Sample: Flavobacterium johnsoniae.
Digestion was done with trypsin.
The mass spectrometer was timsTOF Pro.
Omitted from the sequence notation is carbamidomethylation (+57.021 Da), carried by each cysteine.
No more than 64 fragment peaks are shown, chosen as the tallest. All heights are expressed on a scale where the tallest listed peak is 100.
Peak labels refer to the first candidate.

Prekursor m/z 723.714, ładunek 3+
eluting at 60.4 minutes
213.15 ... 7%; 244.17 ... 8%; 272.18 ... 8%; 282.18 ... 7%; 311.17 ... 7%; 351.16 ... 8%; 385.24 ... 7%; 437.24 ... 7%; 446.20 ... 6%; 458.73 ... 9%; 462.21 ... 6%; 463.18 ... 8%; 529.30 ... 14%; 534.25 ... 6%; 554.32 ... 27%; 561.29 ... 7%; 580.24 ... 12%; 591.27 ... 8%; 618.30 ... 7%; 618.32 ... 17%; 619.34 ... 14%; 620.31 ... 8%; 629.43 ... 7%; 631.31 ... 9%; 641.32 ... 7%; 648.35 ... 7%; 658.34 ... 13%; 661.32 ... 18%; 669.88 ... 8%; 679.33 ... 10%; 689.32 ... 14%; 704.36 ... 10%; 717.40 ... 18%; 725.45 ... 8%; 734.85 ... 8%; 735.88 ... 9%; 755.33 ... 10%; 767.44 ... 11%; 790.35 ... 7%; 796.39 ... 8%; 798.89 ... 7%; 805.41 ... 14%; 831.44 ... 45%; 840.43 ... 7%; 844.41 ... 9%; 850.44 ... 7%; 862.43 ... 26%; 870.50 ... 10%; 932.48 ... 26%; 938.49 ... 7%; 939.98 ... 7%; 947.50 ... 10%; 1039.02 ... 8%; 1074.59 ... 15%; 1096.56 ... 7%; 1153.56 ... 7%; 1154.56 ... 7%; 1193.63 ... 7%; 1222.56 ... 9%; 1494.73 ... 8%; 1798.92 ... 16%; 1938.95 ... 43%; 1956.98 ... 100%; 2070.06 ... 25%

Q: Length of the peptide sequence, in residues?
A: Number of residues: 19.

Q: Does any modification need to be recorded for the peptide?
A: Yes. Modification list: oxidation on M15.

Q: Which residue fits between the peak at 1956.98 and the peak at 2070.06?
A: gap=113.08; residue=leucine or isoleucine (L/I); residue mass=113.08

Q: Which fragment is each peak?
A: [(244.17, "y2"), (618.32, "y5"), (717.40, "y6"), (831.44, "y7"), (932.48, "y8"), (1798.92, "y15"), (1956.98, "y17"), (2070.06, "y18"), (870.50, "b8"), (1074.59, "b10"), (767.44, "y7-64"), (641.32, "y11-18^2"), (1938.95, "y17-18"), (282.18, "b3-18"), (462.21, "internal-TNVM(ox)"), (463.18, "internal-EEFG")]

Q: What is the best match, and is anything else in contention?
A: VISALKEEFGYTNVM(ox)QVPK (99%)

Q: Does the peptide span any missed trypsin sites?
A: The count is 1, after K6.

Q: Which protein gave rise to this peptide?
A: Large ribosomal subunit protein uL5 (rplE, A5FMY8), residues 15 to 33.

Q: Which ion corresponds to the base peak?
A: m/z 1956.98 corresponds to y17, i.e. the last 17 residues (SALKEEFGYTNVMQVPK), charge 1+.